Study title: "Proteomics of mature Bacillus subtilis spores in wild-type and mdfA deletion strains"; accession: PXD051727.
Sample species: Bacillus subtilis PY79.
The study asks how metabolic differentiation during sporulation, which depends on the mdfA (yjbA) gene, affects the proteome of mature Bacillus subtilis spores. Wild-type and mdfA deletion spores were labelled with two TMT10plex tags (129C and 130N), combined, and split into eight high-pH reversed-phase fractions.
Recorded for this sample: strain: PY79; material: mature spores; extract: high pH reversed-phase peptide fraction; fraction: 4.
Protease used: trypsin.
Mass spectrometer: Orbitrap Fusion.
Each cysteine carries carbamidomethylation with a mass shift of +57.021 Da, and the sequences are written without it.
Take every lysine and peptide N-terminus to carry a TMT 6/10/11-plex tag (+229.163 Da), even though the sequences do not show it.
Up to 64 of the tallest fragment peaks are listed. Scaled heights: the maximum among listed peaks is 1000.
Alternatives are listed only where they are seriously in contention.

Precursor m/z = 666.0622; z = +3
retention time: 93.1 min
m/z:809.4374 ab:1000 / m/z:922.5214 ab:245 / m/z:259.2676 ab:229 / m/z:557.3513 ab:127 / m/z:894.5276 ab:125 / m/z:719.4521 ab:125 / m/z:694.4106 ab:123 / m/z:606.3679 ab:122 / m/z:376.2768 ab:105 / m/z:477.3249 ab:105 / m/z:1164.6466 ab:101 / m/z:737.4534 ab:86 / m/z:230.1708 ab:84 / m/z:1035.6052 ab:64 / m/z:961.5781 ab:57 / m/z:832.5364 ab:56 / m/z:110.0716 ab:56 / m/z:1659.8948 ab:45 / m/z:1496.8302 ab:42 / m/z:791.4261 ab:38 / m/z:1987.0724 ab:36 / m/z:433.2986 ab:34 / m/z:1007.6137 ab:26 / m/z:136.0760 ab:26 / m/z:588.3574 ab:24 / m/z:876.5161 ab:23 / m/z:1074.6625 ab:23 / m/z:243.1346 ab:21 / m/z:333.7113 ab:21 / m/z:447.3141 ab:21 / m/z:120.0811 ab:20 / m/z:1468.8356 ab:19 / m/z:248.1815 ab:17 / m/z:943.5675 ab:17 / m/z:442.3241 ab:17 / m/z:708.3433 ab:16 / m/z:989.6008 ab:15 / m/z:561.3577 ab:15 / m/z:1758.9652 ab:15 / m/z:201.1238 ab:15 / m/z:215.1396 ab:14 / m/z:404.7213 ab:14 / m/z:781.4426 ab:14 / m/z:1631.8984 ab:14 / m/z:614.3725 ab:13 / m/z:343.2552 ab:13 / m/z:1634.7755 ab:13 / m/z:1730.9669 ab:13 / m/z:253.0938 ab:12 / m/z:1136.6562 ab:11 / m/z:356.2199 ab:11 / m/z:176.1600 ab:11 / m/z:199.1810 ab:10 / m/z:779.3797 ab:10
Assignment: LVDHDIIEILETK
P(correct): 99%
Formula: C85[13C]8H156N18[15N]2O27
Theoretical neutral mass: 1995.1658 Da
Precursor error: -0.5 ppm
Share of listed intensity explained: 78%
Protein's organism: Bacillus subtilis
Labelled peaks:
  110.0716 H immonium
  215.1396 internal IE-CO
  230.1708 tag ion
  243.1346 internal IE
  253.0938 internal DH
  343.2552 b1
  356.2199 internal IIE
  376.2768 y1
  442.3241 b2
  477.3249 y2
  557.3513 b3
  588.3574 y3-H2O
  606.3679 y3
  694.4106 b4
  719.4521 y4
  781.4426 a5
  791.4261 b5-H2O
  809.4374 b5
  832.5364 y5
  894.5276 a6
  922.5214 b6
  943.5675 y6-H2O
  961.5781 y6
  1007.6137 a7
  1035.6052 b7
  1074.6625 y7
  1136.6562 a8
  1164.6466 b8